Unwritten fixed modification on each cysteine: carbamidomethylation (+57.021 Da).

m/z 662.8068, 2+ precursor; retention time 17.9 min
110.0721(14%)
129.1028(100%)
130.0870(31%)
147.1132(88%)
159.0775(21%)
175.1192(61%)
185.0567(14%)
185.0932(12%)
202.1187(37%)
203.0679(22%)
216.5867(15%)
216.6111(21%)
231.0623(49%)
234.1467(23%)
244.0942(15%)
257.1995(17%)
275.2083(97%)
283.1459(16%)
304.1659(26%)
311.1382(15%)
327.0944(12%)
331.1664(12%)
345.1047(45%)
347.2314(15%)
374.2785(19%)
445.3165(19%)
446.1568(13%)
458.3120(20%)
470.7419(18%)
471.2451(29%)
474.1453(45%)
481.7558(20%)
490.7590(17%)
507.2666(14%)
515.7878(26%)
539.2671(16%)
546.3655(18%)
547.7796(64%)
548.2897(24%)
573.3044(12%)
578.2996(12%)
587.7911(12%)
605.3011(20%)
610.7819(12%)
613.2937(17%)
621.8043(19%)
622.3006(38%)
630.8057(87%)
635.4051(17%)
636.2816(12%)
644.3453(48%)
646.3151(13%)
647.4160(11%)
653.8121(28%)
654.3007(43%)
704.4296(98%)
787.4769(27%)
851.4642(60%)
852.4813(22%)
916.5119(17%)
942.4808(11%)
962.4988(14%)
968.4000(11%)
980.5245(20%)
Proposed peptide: DDNEM(ox)GTTAVKK, 99%
PTMs: oxidation on M5 | Molecular formula: C52H89N15O23S | Mass error: +1.1 ppm | Residues the ladder does not order: none
Annotated peaks:
y1: 147.1132
y2: 275.2083
y3: 374.2785
y4: 445.3165
y5: 546.3655
y6: 647.4160
y7: 704.4296
y8: 851.4642
y9: 980.5245
y9^2+: 490.7590
y10^2+: 547.7796
y11^2+: 605.3011
b2: 231.0623
b3: 345.1047
b4: 474.1453
y1-H2O: 129.1028
y1-NH3: 130.0870
y2-H2O: 257.1995
y9-CH4SO: 916.5119
y9-H2O: 962.4988
y9-H2O^2+: 481.7558
y10-NH3^2+: 539.2671
b3-H2O: 327.0944
a2: 203.0679
p-CH4SO^2+: 630.8057
p-H2O^2+: 653.8121
p-NH3^2+: 654.3007
GT internal: 159.0775
NE internal: 244.0942

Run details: The digestion used trypsin. Precursors were fragmented using HCD; instrument: Q Exactive HF-X.